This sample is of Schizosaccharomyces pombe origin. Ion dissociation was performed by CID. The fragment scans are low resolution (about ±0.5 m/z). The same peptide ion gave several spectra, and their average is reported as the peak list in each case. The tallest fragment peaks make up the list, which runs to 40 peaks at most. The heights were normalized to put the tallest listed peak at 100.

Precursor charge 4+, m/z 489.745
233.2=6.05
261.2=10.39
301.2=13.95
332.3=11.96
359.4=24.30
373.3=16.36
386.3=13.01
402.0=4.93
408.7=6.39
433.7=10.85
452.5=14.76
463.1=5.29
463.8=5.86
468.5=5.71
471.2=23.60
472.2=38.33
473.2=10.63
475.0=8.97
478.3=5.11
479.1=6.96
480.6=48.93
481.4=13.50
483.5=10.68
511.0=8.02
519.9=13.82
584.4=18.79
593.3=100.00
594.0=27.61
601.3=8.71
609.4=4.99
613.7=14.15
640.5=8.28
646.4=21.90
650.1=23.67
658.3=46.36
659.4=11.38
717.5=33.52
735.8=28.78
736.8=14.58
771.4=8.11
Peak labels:
373.3	y3 +PEK
601.3	y5 +DL
301.2	y5++
658.3	y6 +G
771.4	y7 +L
386.3	y7++
519.9	b9++
593.3	b10++ +F
650.1	b11++ +L
433.7	b11+++
735.8	b13++ +GD
584.4	b10-H2O++ or y5-NH3
659.4	y6 iso1
Call: KSTDKDFDTFLGDLPEK (fairly confident)
Elemental formula: C87H134N20O31; Monoisotopic mass: 1954.9524 Da; Intensity explained: 44%; Taxon: Schizosaccharomyces pombe